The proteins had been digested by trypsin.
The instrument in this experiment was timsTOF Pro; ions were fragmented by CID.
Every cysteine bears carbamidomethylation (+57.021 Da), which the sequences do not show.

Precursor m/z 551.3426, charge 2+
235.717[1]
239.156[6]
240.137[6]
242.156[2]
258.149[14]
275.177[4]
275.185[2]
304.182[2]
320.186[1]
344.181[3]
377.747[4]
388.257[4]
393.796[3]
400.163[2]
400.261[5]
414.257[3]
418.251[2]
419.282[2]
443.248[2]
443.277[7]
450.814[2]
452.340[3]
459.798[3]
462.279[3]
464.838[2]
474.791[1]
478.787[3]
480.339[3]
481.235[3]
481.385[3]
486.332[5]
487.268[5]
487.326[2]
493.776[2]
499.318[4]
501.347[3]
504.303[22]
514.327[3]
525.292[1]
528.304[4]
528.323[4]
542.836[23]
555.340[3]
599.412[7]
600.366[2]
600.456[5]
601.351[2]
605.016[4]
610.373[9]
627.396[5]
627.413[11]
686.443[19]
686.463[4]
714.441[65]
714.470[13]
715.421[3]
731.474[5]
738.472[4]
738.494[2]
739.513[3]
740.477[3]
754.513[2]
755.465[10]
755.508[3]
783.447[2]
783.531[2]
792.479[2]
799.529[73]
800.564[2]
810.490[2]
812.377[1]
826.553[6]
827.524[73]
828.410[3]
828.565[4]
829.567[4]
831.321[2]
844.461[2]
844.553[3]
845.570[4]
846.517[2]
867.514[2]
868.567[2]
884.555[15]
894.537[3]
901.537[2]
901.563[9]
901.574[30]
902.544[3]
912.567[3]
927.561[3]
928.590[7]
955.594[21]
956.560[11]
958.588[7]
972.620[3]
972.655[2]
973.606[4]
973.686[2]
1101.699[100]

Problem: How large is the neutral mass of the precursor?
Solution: The value is 1100.671 Da, the product of (m/z − 1.00728) and 2.

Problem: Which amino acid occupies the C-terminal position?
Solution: Lysine, i.e. K.

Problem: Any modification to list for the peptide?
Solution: No modifications to list.

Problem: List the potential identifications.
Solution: SLFRPLIQK
Confidence: firm, 99%

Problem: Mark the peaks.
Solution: 258.149 is y2-NH3, 275.177 is y2, 377.747 is y6(2+), 388.257 is y3, 414.257 is b7(2+), 487.268 is b4-NH3, 499.318 is y8-NH3(2+), 501.347 is y4, 504.303 is b4, 542.836 is prec-NH3(2+), 601.351 is b5, 686.443 is a6, 714.441 is b6, 754.513 is y6, 799.529 is a7, 810.490 is b7-NH3, 827.524 is b7, 884.555 is y7-NH3, 901.563 is y7, 955.594 is b8

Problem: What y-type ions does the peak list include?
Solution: y2, y3, y4, y6 and y7.